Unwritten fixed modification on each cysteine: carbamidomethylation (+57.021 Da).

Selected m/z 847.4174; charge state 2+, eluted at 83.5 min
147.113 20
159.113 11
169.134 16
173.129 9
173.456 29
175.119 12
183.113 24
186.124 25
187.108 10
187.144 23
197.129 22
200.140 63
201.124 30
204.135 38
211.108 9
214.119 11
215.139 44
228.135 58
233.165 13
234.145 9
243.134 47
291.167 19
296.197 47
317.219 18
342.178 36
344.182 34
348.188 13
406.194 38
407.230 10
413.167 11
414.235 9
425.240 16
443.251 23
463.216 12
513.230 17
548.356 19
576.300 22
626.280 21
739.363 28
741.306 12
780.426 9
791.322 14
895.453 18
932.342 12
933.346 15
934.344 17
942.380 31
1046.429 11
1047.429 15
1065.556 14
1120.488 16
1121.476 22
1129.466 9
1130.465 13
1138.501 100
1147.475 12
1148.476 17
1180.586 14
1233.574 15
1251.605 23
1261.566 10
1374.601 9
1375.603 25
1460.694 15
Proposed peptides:
- VTIELPVSNDYDNSK (firm, 99%)
Modifications: none
Calculated mass: 1692.8206 Da
Error: -0.2 ppm
Share of listed intensity explained: 35%
From protein: DUF2207 domain-containing protein (HMPREF0397_0905, D5RCH0)
Species: Fusobacterium nucleatum
Assigned peaks:
147.113 20 y1
159.113 11 none
169.134 16 none
173.129 9 a2
173.456 29 none
175.119 12 none
183.113 24 b2-H2O
186.124 25 none
187.108 10 none
187.144 23 none
197.129 22 none
200.140 63 none
201.124 30 b2
204.135 38 none
211.108 9 none
214.119 11 none
215.139 44 none
228.135 58 none
233.165 13 none
234.145 9 y2
243.134 47 none
291.167 19 none
296.197 47 b3-H2O
317.219 18 none
342.178 36 none
344.182 34 internal TIE
348.188 13 y3
406.194 38 none
407.230 10 none
413.167 11 none
414.235 9 none
425.240 16 b4-H2O
443.251 23 b4
463.216 12 y4
513.230 17 internal PVSND
548.356 19 none
576.300 22 none
626.280 21 y5
739.363 28 none
741.306 12 y6
780.426 9 none
791.322 14 none
895.453 18 none
932.342 12 none
933.346 15 none
934.344 17 none
942.380 31 y8
1046.429 11 none
1047.429 15 none
1065.556 14 none
1120.488 16 y10-H2O
1121.476 22 y10-NH3
1129.466 9 none
1130.465 13 none
1138.501 100 y10
1147.475 12 none
1148.476 17 none
1180.586 14 none
1233.574 15 y11-H2O
1251.605 23 none
1261.566 10 none
1374.601 9 none
1375.603 25 none
1460.694 15 b13

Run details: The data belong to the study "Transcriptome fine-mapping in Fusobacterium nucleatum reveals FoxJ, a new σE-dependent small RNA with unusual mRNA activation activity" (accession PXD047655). The sample is from Fusobacterium nucleatum subsp. nucleatum ATCC 23726. Sample conditions: strain: ATCC 23726; material: cells; genome: NZ_CP028109.1. The sample was digested using trypsin. Fragmentation by HCD; spectra measured on Orbitrap Fusion.